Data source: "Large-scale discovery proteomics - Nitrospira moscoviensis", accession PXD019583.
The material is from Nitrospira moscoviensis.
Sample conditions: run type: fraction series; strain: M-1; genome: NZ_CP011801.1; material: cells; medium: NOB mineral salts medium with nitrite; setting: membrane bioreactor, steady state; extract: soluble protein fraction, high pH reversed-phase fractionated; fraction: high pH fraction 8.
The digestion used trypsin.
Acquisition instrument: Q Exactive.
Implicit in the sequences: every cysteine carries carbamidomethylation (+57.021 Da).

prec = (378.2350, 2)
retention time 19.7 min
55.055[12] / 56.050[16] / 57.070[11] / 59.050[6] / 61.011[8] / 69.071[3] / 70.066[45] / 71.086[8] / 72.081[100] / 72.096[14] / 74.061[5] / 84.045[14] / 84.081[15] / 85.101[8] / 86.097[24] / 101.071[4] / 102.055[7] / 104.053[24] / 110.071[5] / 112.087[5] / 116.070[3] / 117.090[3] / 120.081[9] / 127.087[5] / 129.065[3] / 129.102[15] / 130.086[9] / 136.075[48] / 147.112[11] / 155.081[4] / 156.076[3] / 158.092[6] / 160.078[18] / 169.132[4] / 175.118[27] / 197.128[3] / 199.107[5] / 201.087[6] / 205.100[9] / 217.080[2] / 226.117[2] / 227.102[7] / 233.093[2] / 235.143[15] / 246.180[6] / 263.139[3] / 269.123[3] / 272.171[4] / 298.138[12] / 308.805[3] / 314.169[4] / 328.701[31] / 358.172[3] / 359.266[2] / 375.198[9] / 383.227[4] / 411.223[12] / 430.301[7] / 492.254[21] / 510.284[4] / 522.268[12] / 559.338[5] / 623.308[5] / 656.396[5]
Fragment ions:
* 70.066 = Imm-P
* 72.081 = Imm-V
* 84.045 = Imm-E-H2O
* 84.081 = Imm-K-NH3
* 86.097 = Imm-L/I
* 102.055 = Imm-E
* 129.102 = y1-H2O
* 130.086 = y1-NH3
* 147.112 = y1
* 169.132 = a2
* 197.128 = b2
* 246.180 = y2
* 298.138 = int. PEA
* 314.169 = int. EAL
* 328.701 = y6++
* 359.266 = y3
* 411.223 = int. PEAL
* 430.301 = y4
* 510.284 = b5
* 559.338 = y5
* 656.396 = y6
Best hit: VPEALVK
Estimated confidence: 99%
Modifications: none; Chemical formula: C35H62N8O10; Monoisotopic mass: 754.4589 Da; Error: -4.6 ppm; Cleavages seen: 6 of 6; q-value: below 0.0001; Protein match: Diaminopimelate decarboxylase (lysA, A0A0K2G781); Organism: Nitrospira moscoviensis; Precursor neutral mass: 754.455 Da